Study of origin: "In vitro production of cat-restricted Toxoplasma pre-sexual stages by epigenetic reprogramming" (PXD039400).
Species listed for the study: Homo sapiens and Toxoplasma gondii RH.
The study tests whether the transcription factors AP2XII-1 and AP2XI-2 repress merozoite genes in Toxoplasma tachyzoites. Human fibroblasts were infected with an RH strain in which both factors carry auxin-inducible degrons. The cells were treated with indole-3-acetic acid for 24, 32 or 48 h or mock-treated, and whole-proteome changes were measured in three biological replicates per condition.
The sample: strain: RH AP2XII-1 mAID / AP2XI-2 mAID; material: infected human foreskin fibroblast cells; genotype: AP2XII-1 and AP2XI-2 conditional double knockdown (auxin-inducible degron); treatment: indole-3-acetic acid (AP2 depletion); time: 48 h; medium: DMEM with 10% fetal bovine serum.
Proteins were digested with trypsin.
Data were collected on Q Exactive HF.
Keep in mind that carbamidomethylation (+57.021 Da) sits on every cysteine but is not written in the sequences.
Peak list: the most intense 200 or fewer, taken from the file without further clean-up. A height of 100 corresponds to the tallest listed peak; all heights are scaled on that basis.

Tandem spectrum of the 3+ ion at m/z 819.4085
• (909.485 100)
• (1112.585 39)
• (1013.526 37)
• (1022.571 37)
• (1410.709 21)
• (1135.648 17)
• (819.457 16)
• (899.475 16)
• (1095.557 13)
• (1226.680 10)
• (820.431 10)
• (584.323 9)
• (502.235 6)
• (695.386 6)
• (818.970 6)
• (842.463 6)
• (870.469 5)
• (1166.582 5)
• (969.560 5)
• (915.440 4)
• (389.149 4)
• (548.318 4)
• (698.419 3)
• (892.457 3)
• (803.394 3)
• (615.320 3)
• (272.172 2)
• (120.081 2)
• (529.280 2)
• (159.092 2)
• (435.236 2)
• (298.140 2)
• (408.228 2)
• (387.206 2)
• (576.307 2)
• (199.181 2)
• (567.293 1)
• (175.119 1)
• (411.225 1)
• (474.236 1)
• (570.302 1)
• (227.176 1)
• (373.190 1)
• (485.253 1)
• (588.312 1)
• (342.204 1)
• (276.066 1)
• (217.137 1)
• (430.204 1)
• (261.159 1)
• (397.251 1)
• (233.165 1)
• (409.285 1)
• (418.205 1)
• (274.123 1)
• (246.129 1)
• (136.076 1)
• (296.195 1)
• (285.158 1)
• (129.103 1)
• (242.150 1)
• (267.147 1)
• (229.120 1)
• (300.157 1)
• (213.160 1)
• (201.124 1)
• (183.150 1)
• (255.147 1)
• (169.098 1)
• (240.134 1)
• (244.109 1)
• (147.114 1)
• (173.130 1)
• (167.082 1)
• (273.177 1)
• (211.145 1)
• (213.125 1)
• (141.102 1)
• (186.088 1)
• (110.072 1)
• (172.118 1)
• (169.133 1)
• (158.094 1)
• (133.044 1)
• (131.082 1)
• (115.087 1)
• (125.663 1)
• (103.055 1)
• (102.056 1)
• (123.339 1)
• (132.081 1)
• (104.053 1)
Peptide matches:
  MIQGVSDEGAGWIVNGFFLYPR, probability 99%
PTMs: none; Calculated monoisotopic mass: 2455.1995 Da; Precursor error: +1.7 ppm; Bond coverage: 11 of 21; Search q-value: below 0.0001; From protein: Rhoptry protein ROP2A (BN1205_030050, B9QMZ2)
Matched peaks:
1112.585 → y9
1013.526 → y8
899.475 → y7
1095.557 → y9-NH3
695.386 → y5
842.463 → y6
548.318 → y4
272.172 → y2
120.081 → immonium F
529.280 → b5
159.092 → immonium W
435.236 → y3
408.228 → internal FFL
175.119 → y1
373.190 → b3
217.137 → a2
418.205 → y3-NH3
136.076 → immonium Y
285.158 → internal QGV
255.147 → y2-NH3
273.177 → y2 iso1
186.088 → internal GAG
158.094 → y1-NH3
102.056 → immonium E
104.053 → immonium M
Another precursor seems to contribute: LLDCLLPLDVYFR, charge 2, m/z 818.94; its peaks: b2 227.176, b3 342.204, y3 485.253, b4 502.235, b5 615.320, y7 909.485, y8 1022.571, y9 1135.648, y11 1410.709